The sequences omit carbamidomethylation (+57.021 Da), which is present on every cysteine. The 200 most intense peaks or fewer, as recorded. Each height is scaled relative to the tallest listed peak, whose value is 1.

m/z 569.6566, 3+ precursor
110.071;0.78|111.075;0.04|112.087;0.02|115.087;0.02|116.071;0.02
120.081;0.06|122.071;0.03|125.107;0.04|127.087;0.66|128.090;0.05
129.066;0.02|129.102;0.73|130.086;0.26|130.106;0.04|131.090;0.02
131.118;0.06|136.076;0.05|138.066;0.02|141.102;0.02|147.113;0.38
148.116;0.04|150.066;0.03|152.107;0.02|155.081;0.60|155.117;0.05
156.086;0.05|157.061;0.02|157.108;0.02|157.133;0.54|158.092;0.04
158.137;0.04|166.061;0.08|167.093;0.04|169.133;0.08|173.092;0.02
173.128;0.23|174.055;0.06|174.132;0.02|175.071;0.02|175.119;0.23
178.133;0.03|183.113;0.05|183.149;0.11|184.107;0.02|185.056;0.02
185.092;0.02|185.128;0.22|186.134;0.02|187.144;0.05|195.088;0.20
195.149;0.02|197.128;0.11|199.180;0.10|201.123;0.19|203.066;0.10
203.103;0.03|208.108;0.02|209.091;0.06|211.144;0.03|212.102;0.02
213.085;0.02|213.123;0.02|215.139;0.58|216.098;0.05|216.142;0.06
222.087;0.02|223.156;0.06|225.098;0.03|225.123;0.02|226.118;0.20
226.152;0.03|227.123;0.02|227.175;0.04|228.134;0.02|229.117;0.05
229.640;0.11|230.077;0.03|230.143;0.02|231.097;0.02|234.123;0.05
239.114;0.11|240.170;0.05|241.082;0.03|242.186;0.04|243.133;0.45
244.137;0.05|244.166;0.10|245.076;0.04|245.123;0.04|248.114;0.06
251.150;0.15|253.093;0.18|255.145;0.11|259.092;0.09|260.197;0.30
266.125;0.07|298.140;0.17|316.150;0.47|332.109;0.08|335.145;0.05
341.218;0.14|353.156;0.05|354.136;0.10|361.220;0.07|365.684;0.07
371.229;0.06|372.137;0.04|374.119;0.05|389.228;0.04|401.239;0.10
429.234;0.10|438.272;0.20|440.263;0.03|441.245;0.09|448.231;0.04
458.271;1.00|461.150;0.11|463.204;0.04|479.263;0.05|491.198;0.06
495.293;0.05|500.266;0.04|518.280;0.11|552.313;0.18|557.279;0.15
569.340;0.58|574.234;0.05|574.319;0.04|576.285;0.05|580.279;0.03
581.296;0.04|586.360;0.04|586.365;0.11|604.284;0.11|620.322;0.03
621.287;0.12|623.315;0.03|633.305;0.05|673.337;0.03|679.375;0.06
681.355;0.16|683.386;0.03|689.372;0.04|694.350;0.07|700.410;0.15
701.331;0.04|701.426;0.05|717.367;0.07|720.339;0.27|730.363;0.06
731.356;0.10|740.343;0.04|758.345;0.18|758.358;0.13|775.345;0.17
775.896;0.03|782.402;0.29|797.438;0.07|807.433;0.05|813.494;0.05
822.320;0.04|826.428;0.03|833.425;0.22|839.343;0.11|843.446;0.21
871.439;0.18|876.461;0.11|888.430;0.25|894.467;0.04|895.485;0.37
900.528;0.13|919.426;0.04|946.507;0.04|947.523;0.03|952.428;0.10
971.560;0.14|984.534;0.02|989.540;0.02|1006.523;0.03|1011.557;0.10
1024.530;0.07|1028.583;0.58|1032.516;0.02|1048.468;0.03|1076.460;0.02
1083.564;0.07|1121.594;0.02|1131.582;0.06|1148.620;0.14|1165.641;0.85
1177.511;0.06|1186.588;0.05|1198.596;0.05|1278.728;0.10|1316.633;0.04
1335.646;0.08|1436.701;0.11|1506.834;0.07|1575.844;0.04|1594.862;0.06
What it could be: {"LSDLIHGASINKPVSR": "99%"}
PTMs: none; Calculated monoisotopic mass: 1705.9475 Da; Precursor mass error: +0.3 ppm; Precursor neutral mass: 1705.948 Da; Order taken from the database: V14-S15
Marked peaks:
458.27,y4
1165.64,y11
110.07,imm(H)
1028.58,y10
316.15,b3
173.13,a2
175.12,y1
201.12,b2
298.14,b3-H2O
700.41,y6
1148.62,y11-NH3
971.56,y9
900.53,y8
229.64,y4 2+
586.37,y5
876.46,b9-H2O
429.23,b4
1278.73,y12
1011.56,y10-NH3
401.24,a4
441.25,y4-NH3
266.13,int(HGA)
797.44,y15 2+
361.22,y3
1506.83,y14
679.38,b6
353.16,int(HGAS)
479.26,int(DLIH)
183.11,b2-H2O
807.43,b8
216.10,int(GAS)
813.49,y7
574.32,y11-H2O 2+
111.08,imm(H) isotope
894.47,b9
158.09,y1-NH3
245.12,y2-NH3
683.39,y6-NH3
440.26,y4-H2O
112.09,imm(R-NH3)
989.54,b10-H2O
174.13,a2 isotope
230.14,y4 2+ isotope
1121.59,b11
157.11,y1-H2O

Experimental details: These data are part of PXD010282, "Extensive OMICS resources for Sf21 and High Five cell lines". Organisms in this study: Spodoptera frugiperda and Trichoplusia ni. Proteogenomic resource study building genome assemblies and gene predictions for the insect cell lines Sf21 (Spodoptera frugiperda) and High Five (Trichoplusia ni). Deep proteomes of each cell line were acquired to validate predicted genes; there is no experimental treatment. The sample: strain: Sf21; material: cells; extract: tryptic peptides, high pH reversed-phase prefractionated; method: MaxQuant Andromeda peak list, HCD FTMS. Proteins were cut into peptides with trypsin. Charge deconvolution was applied to those fragments whose charge was readable.